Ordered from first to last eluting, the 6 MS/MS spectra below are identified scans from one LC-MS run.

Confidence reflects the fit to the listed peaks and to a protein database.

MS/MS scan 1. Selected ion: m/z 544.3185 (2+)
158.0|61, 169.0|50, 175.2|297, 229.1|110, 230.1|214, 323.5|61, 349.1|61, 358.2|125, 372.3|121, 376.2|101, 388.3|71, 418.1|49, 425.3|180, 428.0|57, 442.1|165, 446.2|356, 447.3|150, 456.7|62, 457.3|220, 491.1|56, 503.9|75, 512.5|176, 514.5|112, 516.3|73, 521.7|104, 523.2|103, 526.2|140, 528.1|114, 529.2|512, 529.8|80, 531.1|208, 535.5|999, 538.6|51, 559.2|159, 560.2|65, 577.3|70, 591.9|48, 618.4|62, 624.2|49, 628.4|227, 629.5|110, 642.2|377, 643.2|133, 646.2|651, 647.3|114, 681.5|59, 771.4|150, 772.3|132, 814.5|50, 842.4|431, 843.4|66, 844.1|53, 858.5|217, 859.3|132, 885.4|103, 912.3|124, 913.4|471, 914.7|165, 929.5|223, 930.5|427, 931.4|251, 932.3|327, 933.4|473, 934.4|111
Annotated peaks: 175.2: y(1) +R, 442.1: y(4) +PVA, 529.2: y(5) +S, 642.2: y(6) +L, 771.4: y(7) +E, 446.2: b(2) +[TMT6plex]-SE, 559.2: b(3) +L, 646.2: b(4) +S, 842.4: b(6) +PV, 913.4: b(7) +A, 158.0: y(1)-NH3, 229.1: y(2)-NH3, 624.2: y(6)-H2O, 428.0: b(2)-H2O, 628.4: b(4)-H2O, 418.1: a(2), 531.1: a(3), 618.4: a(4), 814.5: a(6), 535.5: precursor-H2O++, 560.2: b(3) isotope, 629.5: b(4)-H2O isotope, 643.2: y(6) isotope, 647.3: b(4) isotope, 843.4: b(6) isotope
Best hit: [TMT6plex]-SELSPVAR
Confidence: 0.99
Alternatives: none found

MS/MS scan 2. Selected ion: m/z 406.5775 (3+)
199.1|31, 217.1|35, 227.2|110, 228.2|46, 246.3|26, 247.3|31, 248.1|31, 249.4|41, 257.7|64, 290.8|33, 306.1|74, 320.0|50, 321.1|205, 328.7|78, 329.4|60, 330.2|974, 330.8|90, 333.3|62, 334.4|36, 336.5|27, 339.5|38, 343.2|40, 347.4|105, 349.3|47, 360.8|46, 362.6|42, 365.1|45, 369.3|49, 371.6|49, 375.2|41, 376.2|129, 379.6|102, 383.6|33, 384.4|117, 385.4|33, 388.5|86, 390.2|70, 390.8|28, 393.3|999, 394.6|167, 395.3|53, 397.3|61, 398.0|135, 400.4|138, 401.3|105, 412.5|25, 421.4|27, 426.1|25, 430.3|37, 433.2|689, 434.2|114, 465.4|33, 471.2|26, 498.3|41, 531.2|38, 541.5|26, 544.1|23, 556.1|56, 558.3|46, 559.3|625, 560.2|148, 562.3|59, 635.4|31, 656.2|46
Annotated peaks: 376.2: y(1) +K[TMT6plex], 433.2: y(2) +G, 562.3: y(3) +E, 330.2: y(4)++ +P, 394.6: y(5)++ +E, 343.2: b(1) +[TMT6plex]-L, 430.3: b(2) +S, 559.3: b(3) +E, 393.3: b(5)++ +PE, 384.4: b(5)-H2O++, 434.2: y(2) isotope, 560.2: b(3) isotope
Best hit: [TMT6plex]-LSEPEGK[TMT6plex]
Confidence: 0.99
Alternatives: none found

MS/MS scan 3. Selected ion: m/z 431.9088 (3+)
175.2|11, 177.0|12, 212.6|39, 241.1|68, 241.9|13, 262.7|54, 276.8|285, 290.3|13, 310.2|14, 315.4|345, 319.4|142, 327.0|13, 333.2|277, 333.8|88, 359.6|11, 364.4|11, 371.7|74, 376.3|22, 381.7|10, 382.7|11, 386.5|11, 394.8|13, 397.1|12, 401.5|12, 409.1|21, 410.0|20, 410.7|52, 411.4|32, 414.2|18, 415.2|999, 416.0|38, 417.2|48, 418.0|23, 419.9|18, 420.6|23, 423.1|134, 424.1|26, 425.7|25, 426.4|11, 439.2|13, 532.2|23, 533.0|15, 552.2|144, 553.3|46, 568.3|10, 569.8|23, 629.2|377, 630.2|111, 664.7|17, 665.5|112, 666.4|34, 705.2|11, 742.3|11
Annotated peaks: 417.2: y(3) +LER, 532.2: y(4) +D, 629.2: y(5) +P, 315.4: y(5)++, 371.7: y(6)++ +L, 212.6: b(2)++ +[TMT6plex]-GH, 241.1: b(3)++ +G, 552.2: b(4) +A, 276.8: b(4)++, 665.5: b(5) +L, 333.2: b(5)++, 553.3: b(4) isotope, 630.2: y(5) isotope, 666.4: b(5) isotope
Best hit: [TMT6plex]-GHGALPDLER
Confidence: 0.99
Alternatives: none found

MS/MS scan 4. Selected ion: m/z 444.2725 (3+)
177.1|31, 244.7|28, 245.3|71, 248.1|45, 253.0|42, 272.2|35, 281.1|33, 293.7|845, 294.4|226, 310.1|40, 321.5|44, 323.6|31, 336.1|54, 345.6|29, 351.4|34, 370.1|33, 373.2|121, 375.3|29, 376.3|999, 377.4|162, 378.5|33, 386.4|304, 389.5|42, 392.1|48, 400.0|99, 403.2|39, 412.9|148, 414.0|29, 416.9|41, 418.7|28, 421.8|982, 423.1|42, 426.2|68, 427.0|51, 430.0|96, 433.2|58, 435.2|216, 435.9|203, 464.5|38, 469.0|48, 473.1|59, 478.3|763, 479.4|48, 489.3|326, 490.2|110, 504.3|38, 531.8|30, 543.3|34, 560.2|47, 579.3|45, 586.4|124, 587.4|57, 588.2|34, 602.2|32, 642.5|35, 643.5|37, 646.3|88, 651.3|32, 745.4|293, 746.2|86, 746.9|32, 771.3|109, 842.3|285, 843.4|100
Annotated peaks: 376.3: y(1) +K[TMT6plex], 489.3: y(2) +L, 560.2: y(3) +A, 745.4: y(5) +GQ, 373.2: y(5)++, 430.0: y(6)++ +L, 473.1: b(2) +[TMT6plex]-EN, 586.4: b(3) +L, 293.7: b(3)++, 771.3: b(5) +GQ, 386.4: b(5)++, 842.3: b(6) +A, 421.8: b(6)++, 478.3: b(7)++ +L, 412.9: b(6)-H2O++, 377.4: y(1) isotope, 490.2: y(2) isotope, 587.4: b(3) isotope, 746.2: y(5) isotope, 843.4: b(6) isotope
Best hit: [TMT6plex]-ENLGQALK[TMT6plex]
Confidence: 0.90
Alternatives: none found

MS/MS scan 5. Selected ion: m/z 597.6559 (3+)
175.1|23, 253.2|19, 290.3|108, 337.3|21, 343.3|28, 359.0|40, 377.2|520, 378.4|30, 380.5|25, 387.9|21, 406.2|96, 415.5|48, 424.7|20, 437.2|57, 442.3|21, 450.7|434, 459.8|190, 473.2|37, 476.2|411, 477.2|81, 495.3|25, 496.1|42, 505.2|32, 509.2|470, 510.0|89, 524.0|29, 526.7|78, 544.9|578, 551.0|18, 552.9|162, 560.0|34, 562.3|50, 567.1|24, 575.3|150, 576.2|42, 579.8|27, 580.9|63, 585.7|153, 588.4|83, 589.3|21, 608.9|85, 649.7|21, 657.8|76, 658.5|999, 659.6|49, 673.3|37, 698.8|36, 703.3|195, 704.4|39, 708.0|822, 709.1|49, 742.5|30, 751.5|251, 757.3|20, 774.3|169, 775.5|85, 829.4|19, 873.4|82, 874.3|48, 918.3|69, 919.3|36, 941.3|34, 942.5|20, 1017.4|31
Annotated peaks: 175.1: y(1) +R, 290.3: y(2) +D, 377.2: y(3) +S, 476.2: y(4) +V, 575.3: y(5) +V, 703.3: y(6) +Q, 774.3: y(7) +A, 387.9: y(7)++, 873.4: y(8) +V, 437.2: y(8)++, 560.0: y(11)++ +SSA, 673.3: b(4), 459.8: b(7)++ +SSA, 509.2: b(8)++ +V, 544.9: b(9)++ +A, 608.9: b(10)++ +Q, 658.5: b(11)++ +V, 708.0: b(12)++ +V, 751.5: b(13)++ +S, 757.3: y(7)-NH3, 829.4: b(6)-H2O, 450.7: b(7)-H2O++, 698.8: b(12)-H2O++, 378.4: y(3) isotope, 477.2: y(4) isotope, 576.2: y(5) isotope, 704.4: y(6) isotope, 775.5: y(7) isotope, 874.3: y(8) isotope
Best hit: [TMT6plex]-SDLQSSAVAQVVSDR
Confidence: 0.99
Alternatives: none found

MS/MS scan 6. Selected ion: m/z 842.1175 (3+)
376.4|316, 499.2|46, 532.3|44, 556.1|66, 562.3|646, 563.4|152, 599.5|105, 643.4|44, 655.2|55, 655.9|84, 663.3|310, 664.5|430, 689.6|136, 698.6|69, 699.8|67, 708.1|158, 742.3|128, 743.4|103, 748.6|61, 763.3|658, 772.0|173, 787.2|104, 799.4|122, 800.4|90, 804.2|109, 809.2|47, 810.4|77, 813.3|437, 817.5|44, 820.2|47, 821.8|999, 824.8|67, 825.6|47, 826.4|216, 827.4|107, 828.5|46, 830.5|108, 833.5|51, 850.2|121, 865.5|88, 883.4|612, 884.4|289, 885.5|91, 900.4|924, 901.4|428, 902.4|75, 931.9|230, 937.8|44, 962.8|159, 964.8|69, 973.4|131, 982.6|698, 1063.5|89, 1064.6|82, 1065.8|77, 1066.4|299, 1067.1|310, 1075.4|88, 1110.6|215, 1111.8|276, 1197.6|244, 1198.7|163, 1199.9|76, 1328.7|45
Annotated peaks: 376.4: y(1) +K[TMT6plex], 562.3: y(2) +W, 663.3: y(3) +T, 826.4: y(4) +Y, 883.4: y(5) +G, 982.6: y(6) +V, 664.5: y(9)++ +PTF, 708.1: y(10)++ +S, 813.3: y(12)++ +PI, 787.2: b(4), 900.4: b(5) +L, 499.2: b(6)++ +P, 1110.6: b(7) +I, 1197.6: b(8) +S, 599.5: b(8)++, 772.0: b(11)++ +PTF, 821.8: b(12)++ +V, 850.2: b(13)++ +G, 931.9: b(14)++ +Y, 1075.4: b(16)++ +TW, 865.5: y(5)-H2O, 689.6: b(10)-H2O++, 563.4: y(2) isotope, 827.4: y(4) isotope, 884.4: y(5) isotope, 901.4: b(5) isotope, 1198.7: b(8) isotope
Best hit: [TMT6plex]-C[Carbamidomethyl]FSYLPISPTFVGYTWK[TMT6plex]
Confidence: 0.99
Alternatives: none found

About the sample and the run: The sample derives from Homo sapiens. Recorded for this sample: material: cells (streptavidin-enriched proximity-labeled proteins); genotype: doxycycline-inducible AT1R-APEX overexpression; extract: biotin-streptavidin enrichment; method: TMT multiplexed labeling, Orbitrap. Cleavage enzyme: trypsin. The fragments were produced by CID. Fragment masses are of low resolution, good to about 0.5 m/z.